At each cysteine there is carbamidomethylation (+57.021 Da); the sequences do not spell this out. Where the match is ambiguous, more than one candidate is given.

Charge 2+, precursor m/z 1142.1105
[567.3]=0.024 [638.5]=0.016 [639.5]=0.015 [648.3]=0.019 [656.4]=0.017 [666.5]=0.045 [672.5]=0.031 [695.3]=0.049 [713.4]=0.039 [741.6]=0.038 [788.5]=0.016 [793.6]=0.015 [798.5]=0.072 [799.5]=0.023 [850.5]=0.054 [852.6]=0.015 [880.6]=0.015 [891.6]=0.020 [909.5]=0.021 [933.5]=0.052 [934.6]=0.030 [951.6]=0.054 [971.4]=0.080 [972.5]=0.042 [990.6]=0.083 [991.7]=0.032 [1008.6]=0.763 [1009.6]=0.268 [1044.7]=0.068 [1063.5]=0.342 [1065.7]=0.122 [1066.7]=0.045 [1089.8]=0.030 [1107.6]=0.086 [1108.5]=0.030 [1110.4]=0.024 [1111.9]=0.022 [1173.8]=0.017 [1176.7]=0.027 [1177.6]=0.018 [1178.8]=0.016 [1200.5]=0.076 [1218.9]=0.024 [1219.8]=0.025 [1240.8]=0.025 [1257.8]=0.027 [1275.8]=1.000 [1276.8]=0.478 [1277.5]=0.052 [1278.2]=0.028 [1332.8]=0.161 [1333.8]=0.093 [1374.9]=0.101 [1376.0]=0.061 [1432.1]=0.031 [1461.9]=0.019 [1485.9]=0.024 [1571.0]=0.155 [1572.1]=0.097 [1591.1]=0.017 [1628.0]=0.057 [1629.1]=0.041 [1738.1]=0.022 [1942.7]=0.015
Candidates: unidentified
Neutral mass: 2282.206 Da

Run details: organism=Homo sapiens. Experimental condition: strain: MDA-MB-231; material: cells; extract: avidin pulldown of biotinylated proteins. Proteolytic enzyme: trypsin. Instrument: LTQ Orbitrap Velos. Fragment masses are of low resolution, good to about 0.5 m/z.